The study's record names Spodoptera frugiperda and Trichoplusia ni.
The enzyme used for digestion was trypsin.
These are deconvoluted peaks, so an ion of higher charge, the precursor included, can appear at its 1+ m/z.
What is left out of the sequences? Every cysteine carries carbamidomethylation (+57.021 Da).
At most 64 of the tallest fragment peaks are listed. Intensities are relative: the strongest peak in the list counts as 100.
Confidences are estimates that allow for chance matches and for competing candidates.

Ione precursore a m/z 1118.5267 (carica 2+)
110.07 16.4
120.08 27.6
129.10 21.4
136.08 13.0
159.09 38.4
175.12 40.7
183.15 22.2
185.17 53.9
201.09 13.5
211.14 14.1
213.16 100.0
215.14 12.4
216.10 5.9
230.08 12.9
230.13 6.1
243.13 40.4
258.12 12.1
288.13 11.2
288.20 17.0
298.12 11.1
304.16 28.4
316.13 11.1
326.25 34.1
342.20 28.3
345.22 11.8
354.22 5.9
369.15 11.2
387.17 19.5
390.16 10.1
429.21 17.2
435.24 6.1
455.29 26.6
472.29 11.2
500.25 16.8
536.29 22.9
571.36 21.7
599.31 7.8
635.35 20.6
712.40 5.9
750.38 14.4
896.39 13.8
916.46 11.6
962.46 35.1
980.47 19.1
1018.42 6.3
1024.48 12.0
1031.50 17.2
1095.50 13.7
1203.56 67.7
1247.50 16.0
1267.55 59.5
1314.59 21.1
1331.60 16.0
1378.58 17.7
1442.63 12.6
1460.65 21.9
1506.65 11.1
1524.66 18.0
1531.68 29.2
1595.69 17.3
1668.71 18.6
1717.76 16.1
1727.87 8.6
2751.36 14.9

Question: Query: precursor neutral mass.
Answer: With 1.00728 as the proton mass, (m/z − 1.00728) × 2 = 2235.039 Da.

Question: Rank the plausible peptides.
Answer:
1. LVLEWAEQGDDTEDVTM(+15.99)LR, 0.99

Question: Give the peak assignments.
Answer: 213.16 = b2 | 1267.55 = y11 | 185.17 = a2 | 175.12 = y1 | 243.13 = internal LE | 159.09 = immonium W | 962.46 = y8-H2O | 326.25 = b3 | 1531.68 = y14-CH4SO | 342.20 = internal VLE | 455.29 = b4 | 536.29 = y4 | 1460.65 = y13-CH4SO | 635.35 = y5 | 387.17 = internal EWA | 980.47 = y8 | 1378.58 = y12-NH3 | 1595.69 = y14 | 429.21 = internal LEW | 1031.50 = y9-CH4SO | 288.20 = y2 | 500.25 = internal LEWA | 1717.76 = y15-CH4SO | 1331.60 = y12-CH4SO | 750.38 = y6 | 1095.50 = y9 | 201.09 = internal AE | 215.14 = internal LE-CO | 258.12 = internal WA | 288.13 = internal EW-CO | 369.15 = internal EWA-H2O | 472.29 = y4-CH4SO | 298.12 = internal EW-H2O | 316.13 = internal EW | 435.24 = y3 | 230.13 = internal WA-CO | 712.40 = b6